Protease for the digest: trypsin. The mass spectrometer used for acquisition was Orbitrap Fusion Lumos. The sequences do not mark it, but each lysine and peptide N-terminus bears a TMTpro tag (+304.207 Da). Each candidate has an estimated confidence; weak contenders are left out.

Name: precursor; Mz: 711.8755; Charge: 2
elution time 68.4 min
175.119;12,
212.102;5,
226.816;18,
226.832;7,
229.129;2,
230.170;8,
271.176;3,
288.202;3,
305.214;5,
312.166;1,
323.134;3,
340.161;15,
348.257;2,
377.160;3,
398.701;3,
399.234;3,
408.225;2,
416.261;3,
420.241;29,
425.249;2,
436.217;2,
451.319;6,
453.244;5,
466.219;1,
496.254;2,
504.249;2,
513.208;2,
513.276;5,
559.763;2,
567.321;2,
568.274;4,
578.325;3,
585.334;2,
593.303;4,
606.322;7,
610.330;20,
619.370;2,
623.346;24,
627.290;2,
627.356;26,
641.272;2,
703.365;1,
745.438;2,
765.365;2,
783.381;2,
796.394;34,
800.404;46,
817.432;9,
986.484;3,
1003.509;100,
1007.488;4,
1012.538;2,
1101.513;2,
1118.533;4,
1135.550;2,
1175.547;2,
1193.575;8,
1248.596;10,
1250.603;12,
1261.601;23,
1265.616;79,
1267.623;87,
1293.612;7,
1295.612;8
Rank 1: DWW[+3.9949]PNQLR
Confidence in the match: 0.90
Modified residues: oxidation to kynurenine on W3
Formula: C59[13C]7H96N16[15N]2O17
Calculated monoisotopic mass: 1421.7376 Da
Matched intensity: 49%
Backbone bonds with an ion: 6 of 7
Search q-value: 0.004
Observed mass: 1421.736 Da
Order not fixed by the main ion series: P4-N5
Interpreted peaks: 175.119: y(1); 212.102: PN internal; 271.176: y(2)-NH3; 288.202: y(2); 305.214: tag ion; 340.161: PNQ internal; 377.160: WW[+3.9949] internal; 399.234: y(3)-NH3; 416.261: y(3); 420.241: b(1); 453.244: PNQL internal; 513.276: y(4)-NH3; 578.325: a(2); 606.322: b(2); 610.330: y(5)-NH3; 627.356: y(5); 703.365: p-NH3²⁺; 796.394: b(3); 800.404: y(6)-NH3; 817.432: y(6); 986.484: y(7)-NH3; 1003.509: y(7); 1007.488: b(5); 1135.550: b(6)